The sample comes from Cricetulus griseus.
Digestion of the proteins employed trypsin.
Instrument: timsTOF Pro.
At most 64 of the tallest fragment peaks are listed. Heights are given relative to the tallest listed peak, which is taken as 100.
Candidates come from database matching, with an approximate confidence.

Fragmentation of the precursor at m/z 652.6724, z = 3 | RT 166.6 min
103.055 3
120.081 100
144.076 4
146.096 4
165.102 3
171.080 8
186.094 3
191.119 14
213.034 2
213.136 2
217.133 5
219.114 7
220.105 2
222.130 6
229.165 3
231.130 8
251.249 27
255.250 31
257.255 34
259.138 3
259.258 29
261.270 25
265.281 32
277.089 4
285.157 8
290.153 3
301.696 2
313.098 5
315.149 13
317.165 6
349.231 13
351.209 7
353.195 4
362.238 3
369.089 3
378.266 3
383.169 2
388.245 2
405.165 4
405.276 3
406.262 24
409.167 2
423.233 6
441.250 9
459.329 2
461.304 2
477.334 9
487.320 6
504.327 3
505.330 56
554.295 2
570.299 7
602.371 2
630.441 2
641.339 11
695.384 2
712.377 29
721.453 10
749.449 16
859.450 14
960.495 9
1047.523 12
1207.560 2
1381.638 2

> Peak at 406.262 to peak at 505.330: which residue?
That is a gap of 99.068, so it matches valine (V) (residue mass 99.068).

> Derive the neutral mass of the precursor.
The neutral mass is 1954.995 Da, from (m/z − 1.00728) × 3.

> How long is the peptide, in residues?
The peptide is 14 residues long.

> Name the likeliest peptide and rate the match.
(tmtpro)-TVPFC(cam)STFAAFFTR (confidence 0.99)

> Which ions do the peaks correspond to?
ion	m/z
y3 +FTR	423.233
y4 +F	570.299
y5 +A	641.339
y6 +A	712.377
y7 +F	859.450
y8 +T	960.495
y9 +S	1047.523
y10 +C(cam)	1207.560
b1 +(tmtpro)-T	406.262
b2 +V	505.330
b4 +PF	749.449
y2-NH3	259.138
b2-H2O	487.320
a1	378.266
a2	477.334
a4	721.453
FA-CO internal	191.119
FA internal	219.114
F immonium	120.081

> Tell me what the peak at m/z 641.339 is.
The m/z 641.339 peak is y5, meaning the last 5 residues (AFFTR), charge 1+.

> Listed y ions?
y3, y4, y5, y6, y7, y8, y9 and y10.